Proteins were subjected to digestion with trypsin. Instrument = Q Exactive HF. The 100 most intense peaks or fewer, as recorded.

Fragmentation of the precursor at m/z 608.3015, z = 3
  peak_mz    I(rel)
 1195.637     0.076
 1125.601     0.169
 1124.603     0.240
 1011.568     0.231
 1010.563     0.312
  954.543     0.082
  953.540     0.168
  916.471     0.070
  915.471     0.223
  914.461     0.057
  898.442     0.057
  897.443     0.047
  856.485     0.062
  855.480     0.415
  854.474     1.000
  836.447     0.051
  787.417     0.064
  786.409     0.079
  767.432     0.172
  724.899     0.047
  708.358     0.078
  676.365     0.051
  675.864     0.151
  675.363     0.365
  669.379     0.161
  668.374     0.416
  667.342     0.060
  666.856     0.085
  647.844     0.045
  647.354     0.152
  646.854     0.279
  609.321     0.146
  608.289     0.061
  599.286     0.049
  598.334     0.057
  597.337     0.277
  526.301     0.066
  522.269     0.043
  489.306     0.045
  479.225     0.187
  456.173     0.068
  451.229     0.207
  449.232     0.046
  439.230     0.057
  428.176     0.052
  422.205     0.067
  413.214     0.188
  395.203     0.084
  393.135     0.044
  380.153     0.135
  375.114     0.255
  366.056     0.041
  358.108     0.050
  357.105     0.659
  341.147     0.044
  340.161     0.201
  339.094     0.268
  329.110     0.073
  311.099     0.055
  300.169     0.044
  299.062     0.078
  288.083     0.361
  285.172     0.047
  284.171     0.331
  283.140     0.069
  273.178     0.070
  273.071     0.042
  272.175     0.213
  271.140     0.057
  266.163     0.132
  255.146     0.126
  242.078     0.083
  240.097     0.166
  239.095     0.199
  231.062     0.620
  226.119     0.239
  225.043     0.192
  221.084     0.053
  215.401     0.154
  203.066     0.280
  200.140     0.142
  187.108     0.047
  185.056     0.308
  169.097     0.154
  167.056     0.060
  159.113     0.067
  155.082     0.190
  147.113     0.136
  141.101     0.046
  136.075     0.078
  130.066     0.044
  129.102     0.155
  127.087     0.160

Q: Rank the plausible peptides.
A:
1) DDGSVGPANGVSVAAIEHK (very high, 99%)

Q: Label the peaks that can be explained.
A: y1 = 147.113, y2 = 284.171, y3 = 413.214, y4 = 526.301, y5 = 597.337, y6 = 668.374, y7 = 767.432, y8 = 854.474, y9 = 953.540, y10 = 1010.563, y11 = 1124.603, y12 = 1195.637, y13^2+ = 646.854, y14^2+ = 675.363, y15^2+ = 724.899, b2 = 231.062, b3 = 288.083, b4 = 375.114, y1-18 = 129.102, y2-18 = 266.163, y3-18 = 395.203, y14-17^2+ = 666.856, b4-18 = 357.105, b5-18 = 456.173, a2 = 203.066, internal-GP-28 = 127.087, internal-PA-28 = 141.101, internal-GP = 155.082, internal-SV-28 = 159.113, internal-PA = 169.097, internal-SV = 187.108, internal-GPA = 226.119, internal-NGV = 271.140, internal-PAN = 283.140, internal-GPAN = 340.161, internal-PANGV = 439.230, internal-AIEH = 451.229, y2 13C = 285.172, b4-18 13C = 358.108, y13^2+ 13C = 647.354, y6 13C = 669.379, y14^2+ 13C = 675.864, y14^2+ 13C2 = 676.365, y8 13C = 855.480, y8 13C2 = 856.485, y9 13C = 954.543, y10 13C = 1011.568, y11 13C = 1125.601

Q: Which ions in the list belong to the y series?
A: y1, y2, y3, y4, y5, y6, y7, y8, y9, y10, y11, y12, y13, y14 and y15.

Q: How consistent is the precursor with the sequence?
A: Compared with the calculated m/z (608.3025), the error amounts to -1.7 ppm.